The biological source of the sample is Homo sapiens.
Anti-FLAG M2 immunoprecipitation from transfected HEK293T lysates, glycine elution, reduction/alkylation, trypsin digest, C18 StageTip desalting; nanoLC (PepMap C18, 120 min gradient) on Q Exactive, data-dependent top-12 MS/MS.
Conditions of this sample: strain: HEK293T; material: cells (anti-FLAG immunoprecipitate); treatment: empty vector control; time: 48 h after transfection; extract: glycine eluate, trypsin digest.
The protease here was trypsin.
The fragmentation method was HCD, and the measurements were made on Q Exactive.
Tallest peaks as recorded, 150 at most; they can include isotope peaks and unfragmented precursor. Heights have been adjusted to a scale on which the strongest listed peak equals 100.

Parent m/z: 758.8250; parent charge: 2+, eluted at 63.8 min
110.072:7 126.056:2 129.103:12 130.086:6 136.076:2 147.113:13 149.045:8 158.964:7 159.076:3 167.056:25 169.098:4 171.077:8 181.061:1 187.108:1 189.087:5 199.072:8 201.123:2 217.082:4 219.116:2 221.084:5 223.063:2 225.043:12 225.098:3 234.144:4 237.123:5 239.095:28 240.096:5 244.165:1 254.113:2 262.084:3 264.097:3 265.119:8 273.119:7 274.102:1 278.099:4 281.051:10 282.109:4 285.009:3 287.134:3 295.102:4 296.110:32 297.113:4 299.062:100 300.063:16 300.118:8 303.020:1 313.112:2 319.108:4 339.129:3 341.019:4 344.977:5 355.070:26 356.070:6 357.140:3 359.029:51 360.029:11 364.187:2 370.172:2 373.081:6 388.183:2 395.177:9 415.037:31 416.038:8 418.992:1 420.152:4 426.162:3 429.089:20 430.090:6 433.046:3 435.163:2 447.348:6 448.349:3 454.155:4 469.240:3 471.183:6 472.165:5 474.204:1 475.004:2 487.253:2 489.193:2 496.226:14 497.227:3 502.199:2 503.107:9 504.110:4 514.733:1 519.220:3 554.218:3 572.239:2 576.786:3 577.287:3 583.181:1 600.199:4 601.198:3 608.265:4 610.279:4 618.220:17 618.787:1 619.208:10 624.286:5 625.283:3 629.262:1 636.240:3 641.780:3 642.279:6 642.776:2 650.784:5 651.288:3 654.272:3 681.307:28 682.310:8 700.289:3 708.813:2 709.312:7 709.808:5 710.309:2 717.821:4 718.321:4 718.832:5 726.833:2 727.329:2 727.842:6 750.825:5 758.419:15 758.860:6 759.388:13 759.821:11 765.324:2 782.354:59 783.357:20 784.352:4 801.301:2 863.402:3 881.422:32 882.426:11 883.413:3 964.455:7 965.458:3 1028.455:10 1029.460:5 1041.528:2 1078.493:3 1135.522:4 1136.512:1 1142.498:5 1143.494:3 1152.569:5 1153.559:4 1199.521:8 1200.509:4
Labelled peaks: 147.11 y1 +K | 296.11 y2 +C(mmts) | 395.18 y3 +V | 496.23 y4 +T | 624.29 y5 +Q | 681.31 y6 +G | 782.35 y7 +T | 881.42 y8 +V | 1028.46 y9 +M(ox) | 514.73 y9²⁺ | 1142.50 y10 +N | 1199.52 y11 +G | 650.78 y12²⁺ +T | 217.08 b2 +ES | 489.19 b5 +TGN | 129.10 y1-H2O | 130.09 y1-NH3 | 278.10 y2-H2O | 765.32 y7-NH3 | 964.46 y9-CH4SO | 1135.52 y11-CH4SO | 618.79 y12-CH4SO²⁺ | 641.78 y12-H2O²⁺ | 642.28 y12-NH3²⁺ | 199.07 b2-H2O | 300.12 b3-H2O | 357.14 b4-H2O | 471.18 b5-H2O | 472.17 b5-NH3 | 618.22 b6-H2O | 619.21 b6-NH3 | 189.09 a2 | 273.12 int(TGN) | 287.13 int(TGQ) | 319.11 int(GNM(ox)) | 388.18 int(TGQT) | 420.15 int(TGNM(ox)) | 297.11 y2 M+1 | 497.23 y4 M+1 | 642.78 y12-NH3²⁺ M+1 | 651.29 y12²⁺ M+1 | 682.31 y6 M+1 | 783.36 y7 M+1 | 882.43 y8 M+1 | 965.46 y9-CH4SO M+1 | 1029.46 y9 M+1 | 1143.49 y10 M+1
Possible identities:
1. ESTGNM(ox)VTGQTVC(mmts)K [confident]
Mods: oxidation on M6 and methylthio (MMTS) blocking on C13
Calculated mass: 1515.6368 Da
Error: -0.9 ppm
Explained intensity: 38%
Cleavages seen: 12 of 13
Observed mass: 1515.635 Da